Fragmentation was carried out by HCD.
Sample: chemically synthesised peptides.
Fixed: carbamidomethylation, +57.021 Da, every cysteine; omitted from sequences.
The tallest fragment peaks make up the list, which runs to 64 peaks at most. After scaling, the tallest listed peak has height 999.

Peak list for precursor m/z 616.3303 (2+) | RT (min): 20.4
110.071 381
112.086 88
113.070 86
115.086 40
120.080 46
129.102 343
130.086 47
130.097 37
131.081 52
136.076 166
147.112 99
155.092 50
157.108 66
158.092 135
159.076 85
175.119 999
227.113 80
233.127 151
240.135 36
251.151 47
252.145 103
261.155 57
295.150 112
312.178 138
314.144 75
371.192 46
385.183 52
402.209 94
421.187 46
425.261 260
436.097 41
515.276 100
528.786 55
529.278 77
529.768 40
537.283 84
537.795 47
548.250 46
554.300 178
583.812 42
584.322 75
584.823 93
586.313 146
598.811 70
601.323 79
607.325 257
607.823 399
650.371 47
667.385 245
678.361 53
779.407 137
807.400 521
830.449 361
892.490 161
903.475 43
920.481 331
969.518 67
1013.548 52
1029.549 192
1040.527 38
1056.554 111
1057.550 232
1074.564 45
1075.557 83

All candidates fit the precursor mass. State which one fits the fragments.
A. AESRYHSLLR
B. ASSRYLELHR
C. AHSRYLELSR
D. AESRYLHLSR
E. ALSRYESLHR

B: ASSRYLELHR.

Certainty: confident, 99%
Peak identities:
| m/z | ion |
|---|---|
| 110.07 | H immonium |
| 112.09 | R-NH3 immonium |
| 131.08 | a2 |
| 136.08 | Y immonium |
| 157.11 | y1-H2O |
| 158.09 | y1-NH3 |
| 159.08 | b2 |
| 175.12 | y1 |
| 251.15 | internal LH |
| 295.15 | y2-NH3 |
| 312.18 | y2 |
| 385.18 | b4-NH3 |
| 402.21 | b4 |
| 425.26 | y3 |
| 528.79 | y8-NH3(2+) |
| 529.28 | b9(2+) |
| 537.28 | y4-NH3 |
| 548.25 | b5-NH3 |
| 554.30 | y4 |
| 607.33 | p-H2O(2+) |
| 607.82 | p-NH3(2+) |
| 650.37 | y5-NH3 |
| 667.39 | y5 |
| 678.36 | b6 |
| 779.41 | a7 |
| 807.40 | b7 |
| 830.45 | y6 |
| 892.49 | a8 |
| 920.48 | b8 |
| 969.52 | y7-NH3 |
| 1029.55 | a9 |
| 1040.53 | b9-NH3 |
| 1056.55 | y8-NH3 |
| 1057.55 | b9 |